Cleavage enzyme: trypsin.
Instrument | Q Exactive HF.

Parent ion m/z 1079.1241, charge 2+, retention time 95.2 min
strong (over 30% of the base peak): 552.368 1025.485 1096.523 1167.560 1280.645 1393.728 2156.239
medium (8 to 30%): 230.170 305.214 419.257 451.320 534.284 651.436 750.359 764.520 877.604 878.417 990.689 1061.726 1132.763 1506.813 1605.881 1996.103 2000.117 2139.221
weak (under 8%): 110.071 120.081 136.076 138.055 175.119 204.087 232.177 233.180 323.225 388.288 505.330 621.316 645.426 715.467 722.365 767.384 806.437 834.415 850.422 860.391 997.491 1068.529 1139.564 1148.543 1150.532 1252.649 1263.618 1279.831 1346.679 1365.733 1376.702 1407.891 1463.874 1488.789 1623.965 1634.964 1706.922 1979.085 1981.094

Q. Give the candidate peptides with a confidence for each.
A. (tmtpro)-NDSEQFAALLLVTK(tmtpro), probability 99%

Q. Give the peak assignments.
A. imm(F) 120.08, whole tag 305.21, b1 419.26, y1 451.32, b2 534.28, y2 552.37, b3 621.32, y3 651.44, a4 722.37, b4 750.36, y4 764.52, a5 850.42, y5 877.60, b5 878.42, y6 990.69, a6 997.49, b6 1025.49, y7 1061.73, a7 1068.53, b7 1096.52, y8 1132.76, a8 1139.56, b8-NH3 1150.53, b8 1167.56, a9 1252.65, b9-NH3 1263.62, y9 1279.83, b9 1280.65, a10 1365.73, b10-NH3 1376.70, b10 1393.73, y10 1407.89, b11-H2O 1488.79, b11 1506.81, b12 1605.88, y12 1623.97, b13 1706.92

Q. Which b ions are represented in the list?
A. b1, b2, b3, b4, b5, b6, b7, b8, b9, b10, b11, b12 and b13.

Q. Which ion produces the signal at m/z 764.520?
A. The peak at m/z 764.520 comes from y4, that is, the last 4 residues (LVTK), charge 1+.